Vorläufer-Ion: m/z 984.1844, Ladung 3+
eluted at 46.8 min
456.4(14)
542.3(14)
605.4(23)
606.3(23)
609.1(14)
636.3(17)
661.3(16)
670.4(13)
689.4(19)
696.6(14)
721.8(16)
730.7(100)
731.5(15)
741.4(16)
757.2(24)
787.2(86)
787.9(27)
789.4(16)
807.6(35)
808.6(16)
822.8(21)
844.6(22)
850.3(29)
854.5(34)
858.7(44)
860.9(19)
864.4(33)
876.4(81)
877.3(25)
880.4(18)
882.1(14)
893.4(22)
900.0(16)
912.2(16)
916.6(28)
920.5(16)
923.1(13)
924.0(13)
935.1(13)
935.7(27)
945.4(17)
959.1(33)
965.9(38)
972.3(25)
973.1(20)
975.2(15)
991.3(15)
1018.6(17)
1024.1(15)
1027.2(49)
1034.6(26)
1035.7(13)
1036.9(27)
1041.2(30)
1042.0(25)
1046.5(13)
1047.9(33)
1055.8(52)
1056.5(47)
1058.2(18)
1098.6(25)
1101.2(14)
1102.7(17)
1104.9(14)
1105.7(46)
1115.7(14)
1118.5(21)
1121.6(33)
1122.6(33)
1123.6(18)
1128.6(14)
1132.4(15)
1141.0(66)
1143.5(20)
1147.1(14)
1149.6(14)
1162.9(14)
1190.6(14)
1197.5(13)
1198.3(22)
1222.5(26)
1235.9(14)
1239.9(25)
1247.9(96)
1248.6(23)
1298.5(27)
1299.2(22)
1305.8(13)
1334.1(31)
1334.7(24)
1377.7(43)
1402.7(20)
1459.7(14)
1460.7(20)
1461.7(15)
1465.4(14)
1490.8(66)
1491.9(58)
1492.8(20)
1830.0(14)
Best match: VGDALTLAVGHLDDLPGALSN[Deamidated]LSDLHAHK - 90%
Modifications: deamidation on N21
Formula: C129H208N36O43
Theoretical neutral mass: 2949.5196 Da
Precursor error: +4.0 ppm
Explained intensity: 40%
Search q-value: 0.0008
Fragment assignments: 730.7 y14++; 1247.9 y24++; 787.2 y15++; 1490.8 b15; 1141.0 y22++; 1491.9 b15 isotope; 1055.8 y20++; 1105.7 y21++; 858.7 b18++; 1377.7 b14; 807.6 y7; 959.1 y18++; 1334.1 b27++; 935.7 b28+++; 1034.6 b11; 605.4 y5; 1299.2 b26++; 1402.7 b28++; 1460.7 y14; 689.4 b14++; 808.6 y7 isotope; 789.4 y7-H2O; 741.4 b8; 920.5 y8; 1461.7 y14 isotope; 456.4 b5; 670.4 b7; 1197.5 y23++

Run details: Source organism: Equus caballus. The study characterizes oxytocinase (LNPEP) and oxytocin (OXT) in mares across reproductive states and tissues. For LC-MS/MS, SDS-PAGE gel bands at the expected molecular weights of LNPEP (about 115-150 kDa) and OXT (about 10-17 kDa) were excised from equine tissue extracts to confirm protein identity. The proteins underwent trypsin digestion. Which instrument? Orbitrap Fusion. Expect fragment mass errors of up to 0.5 m/z.